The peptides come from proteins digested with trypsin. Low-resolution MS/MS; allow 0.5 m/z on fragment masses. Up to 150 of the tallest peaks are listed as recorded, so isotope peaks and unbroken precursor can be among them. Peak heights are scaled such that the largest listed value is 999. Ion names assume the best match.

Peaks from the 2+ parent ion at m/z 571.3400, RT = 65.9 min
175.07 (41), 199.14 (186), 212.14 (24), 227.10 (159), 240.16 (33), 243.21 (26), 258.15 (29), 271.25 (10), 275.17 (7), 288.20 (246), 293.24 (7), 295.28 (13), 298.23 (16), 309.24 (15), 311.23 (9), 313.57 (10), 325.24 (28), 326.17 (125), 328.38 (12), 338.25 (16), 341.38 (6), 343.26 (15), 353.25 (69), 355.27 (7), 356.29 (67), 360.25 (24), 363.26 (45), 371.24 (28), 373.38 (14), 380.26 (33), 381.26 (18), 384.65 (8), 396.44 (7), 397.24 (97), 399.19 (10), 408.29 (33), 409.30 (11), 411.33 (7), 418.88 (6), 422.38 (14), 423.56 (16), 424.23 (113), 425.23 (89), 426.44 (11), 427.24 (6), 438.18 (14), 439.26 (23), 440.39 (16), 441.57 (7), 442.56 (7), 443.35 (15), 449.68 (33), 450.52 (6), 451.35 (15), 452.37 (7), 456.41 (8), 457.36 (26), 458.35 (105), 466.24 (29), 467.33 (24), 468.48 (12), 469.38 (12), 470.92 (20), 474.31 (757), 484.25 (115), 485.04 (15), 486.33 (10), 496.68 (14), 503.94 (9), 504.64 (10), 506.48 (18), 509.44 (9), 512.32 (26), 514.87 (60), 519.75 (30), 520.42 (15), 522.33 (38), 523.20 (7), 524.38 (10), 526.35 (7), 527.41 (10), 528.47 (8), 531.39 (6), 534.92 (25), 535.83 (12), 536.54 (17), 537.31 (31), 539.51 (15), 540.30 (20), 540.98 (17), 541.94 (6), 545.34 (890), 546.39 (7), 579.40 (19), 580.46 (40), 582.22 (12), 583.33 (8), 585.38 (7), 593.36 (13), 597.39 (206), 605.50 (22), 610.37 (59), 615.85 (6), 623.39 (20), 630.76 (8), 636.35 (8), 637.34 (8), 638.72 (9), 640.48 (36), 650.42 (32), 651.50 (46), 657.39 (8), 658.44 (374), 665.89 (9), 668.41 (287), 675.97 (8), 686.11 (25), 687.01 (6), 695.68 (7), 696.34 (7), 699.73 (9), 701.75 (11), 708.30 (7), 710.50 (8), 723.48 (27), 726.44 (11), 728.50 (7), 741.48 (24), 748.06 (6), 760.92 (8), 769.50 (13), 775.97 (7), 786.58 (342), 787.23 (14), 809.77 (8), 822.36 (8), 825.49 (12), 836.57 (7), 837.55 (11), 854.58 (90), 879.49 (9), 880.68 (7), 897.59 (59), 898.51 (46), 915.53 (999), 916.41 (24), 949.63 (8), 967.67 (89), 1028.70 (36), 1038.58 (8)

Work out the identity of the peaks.
175.07: y1, 288.20: y2, 474.31: y3, 545.34: y4, 658.44: y5, 786.58: y6, 915.53: y7, 458.35: y7(2+), 1028.70: y8, 514.87: y8(2+), 227.10: b2, 356.29: b3, 484.25: b4, 597.39: b5, 668.41: b6, 854.58: b7, 967.67: b8, 457.36: y3-NH3, 897.59: y7-H2O, 466.24: b4-H2O, 650.42: b6-H2O, 199.14: a2, 546.39: y4 isotope, 916.41: y7 isotope

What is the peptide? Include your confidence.
LLEQLAWLR (confidence 0.99)

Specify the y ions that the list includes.
y1, y2, y3, y4, y5, y6, y7 and y8.

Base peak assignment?
What appears at m/z 915.53 is y7, namely the last 7 residues (EQLAWLR), charge 1+.

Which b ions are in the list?
b2, b3, b4, b5, b6, b7 and b8.